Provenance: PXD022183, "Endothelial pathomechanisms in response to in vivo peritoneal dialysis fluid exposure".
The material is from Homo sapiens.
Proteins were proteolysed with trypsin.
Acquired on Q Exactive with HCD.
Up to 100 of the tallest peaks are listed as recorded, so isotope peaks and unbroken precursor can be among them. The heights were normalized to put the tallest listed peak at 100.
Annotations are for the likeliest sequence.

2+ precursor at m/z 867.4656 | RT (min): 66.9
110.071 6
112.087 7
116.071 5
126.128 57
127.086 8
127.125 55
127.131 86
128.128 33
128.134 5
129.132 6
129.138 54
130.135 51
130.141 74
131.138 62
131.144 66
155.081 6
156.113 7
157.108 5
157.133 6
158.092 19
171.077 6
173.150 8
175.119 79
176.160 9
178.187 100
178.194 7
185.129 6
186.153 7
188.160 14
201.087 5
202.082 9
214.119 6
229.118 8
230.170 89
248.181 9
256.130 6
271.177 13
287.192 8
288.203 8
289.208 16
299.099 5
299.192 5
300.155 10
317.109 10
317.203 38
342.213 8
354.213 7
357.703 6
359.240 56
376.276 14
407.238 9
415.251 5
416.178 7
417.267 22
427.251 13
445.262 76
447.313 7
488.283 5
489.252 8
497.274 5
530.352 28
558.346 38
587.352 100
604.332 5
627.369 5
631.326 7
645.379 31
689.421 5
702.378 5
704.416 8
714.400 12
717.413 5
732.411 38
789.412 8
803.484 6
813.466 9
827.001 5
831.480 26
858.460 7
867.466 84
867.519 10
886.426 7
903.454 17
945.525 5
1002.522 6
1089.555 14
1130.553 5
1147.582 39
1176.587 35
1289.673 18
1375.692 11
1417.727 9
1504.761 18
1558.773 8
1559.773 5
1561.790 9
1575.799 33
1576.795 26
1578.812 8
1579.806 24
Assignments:
mz,ion
175.119,y1 +R
288.203,y2 +L
359.240,y3 +A
488.283,y4 +E
587.352,y5 +V
702.378,y6 +D
789.412,y7 +S
903.454,y8 +N
1002.522,y9 +V
1089.555,y10 +S
1176.587,y11 +S
1289.673,y12 +I
1417.727,y13 +Q
317.203,b1 +(+229.16)-S
445.262,b2 +Q
558.346,b3 +I
645.379,b4 +S
732.411,b5 +S
831.480,b6 +V
945.525,b7 +N
1147.582,b9 +SD
1375.692,b11 +VE
157.108,y1-H2O
158.092,y1-NH3
271.177,y2-NH3
342.213,y3-NH3
886.426,y8-NH3
427.251,b2-H2O
627.369,b4-H2O
714.400,b5-H2O
813.466,b6-H2O
1130.553,b9-NH3
289.208,a1
417.267,a2
530.352,a3
704.416,a5
803.484,a6
858.460,parent-H2O 2+
867.466,parent 2+
157.133,int. AL-CO
185.129,int. AL
201.087,int. EA
202.082,int. NS
214.119,int. VN
229.118,int. VE
299.099,int. NSD-H2O
300.155,int. VEA
317.109,int. NSD
416.178,int. VNSD
112.087,R-NH3 immonium
230.170,intact tag
126.128,tag reporter
127.125,tag reporter
127.131,tag reporter
128.128,tag reporter
128.134,tag reporter
129.132,tag reporter
129.138,tag reporter
130.135,tag reporter
130.141,tag reporter
131.138,tag reporter
131.144,tag reporter
Interpretation: (+229.16)-SQISSVNSDVEALR
Estimated probability: 0.99
Not ruled out: none in contention
PTMs: a TMT 6/10/11-plex tag on the N-terminus | Elemental formula: C69[13C]4H125N20[15N]O27 | Explained intensity: 79% | Bonds covered: 13 of 13 | Source protein: Myosin phosphatase Rho-interacting protein (MPRIP, Q6WCQ1) | Position in protein: 793-806 | Neutral mass: 1732.917 Da